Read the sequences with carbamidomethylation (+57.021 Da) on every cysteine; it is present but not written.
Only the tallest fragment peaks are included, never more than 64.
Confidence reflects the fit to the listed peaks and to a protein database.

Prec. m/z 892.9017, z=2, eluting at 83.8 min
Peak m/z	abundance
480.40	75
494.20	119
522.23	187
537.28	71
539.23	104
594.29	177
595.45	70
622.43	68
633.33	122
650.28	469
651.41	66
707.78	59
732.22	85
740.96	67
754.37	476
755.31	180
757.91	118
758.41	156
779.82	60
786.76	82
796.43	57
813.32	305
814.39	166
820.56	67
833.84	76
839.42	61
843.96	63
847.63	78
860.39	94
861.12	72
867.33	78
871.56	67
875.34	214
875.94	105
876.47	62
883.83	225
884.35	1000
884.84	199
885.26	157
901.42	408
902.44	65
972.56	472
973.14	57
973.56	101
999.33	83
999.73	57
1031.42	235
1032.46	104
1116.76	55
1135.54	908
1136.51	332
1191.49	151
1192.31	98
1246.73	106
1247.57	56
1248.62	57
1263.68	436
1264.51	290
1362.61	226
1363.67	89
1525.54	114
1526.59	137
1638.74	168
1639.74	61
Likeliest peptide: [+27.9949]-IENHQYAFCGGGYIK
Match probability: 0.85
Modifications: formylation on the N-terminus
Chemical formula: C80H113N21O24S
Monoisotopic mass: 1783.7988 Da
Intensity explained: 67%
Backbone bonds with an ion: 12 of 14
Neutral mass: 1783.789 Da
Order not fixed by the main ion series: I1-E2, N3-H4
Fragment assignments:
480.40  y4
494.20  a4
522.23  b4
537.28  y5
594.29  y6
595.45  y6 iso1
622.43  a5
633.33  b5-NH3
650.28  b5
651.41  b5 iso1
754.37  y7
755.31  y7 iso1
757.91  y13++
796.43  b6-NH3
813.32  b6
814.39  b6 iso1
867.33  b7-NH3
883.83  p-H2O++
901.42  y8
902.44  y8 iso1
972.56  y9
1031.42  b8
1032.46  b8 iso1
1135.54  y10
1136.51  y10 iso1
1191.49  b9
1192.31  b9 iso1
1248.62  b10
1263.68  y11
1264.51  y11 iso1
1362.61  b12
1363.67  b12 iso1
1525.54  b13
1638.74  b14
1639.74  b14 iso1

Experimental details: Material from Prymnesium parvum was analysed. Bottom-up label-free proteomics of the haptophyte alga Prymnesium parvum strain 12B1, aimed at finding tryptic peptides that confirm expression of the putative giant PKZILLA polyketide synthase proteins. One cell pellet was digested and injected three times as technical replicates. Conditions of this sample: strain: 12B1; material: lyophilized cell pellet; extract: tryptic peptides (urea/SDS lysate). The digesting enzyme was trypsin. These are CID spectra acquired on Orbitrap Fusion. The fragment scans are low resolution (about ±0.5 m/z).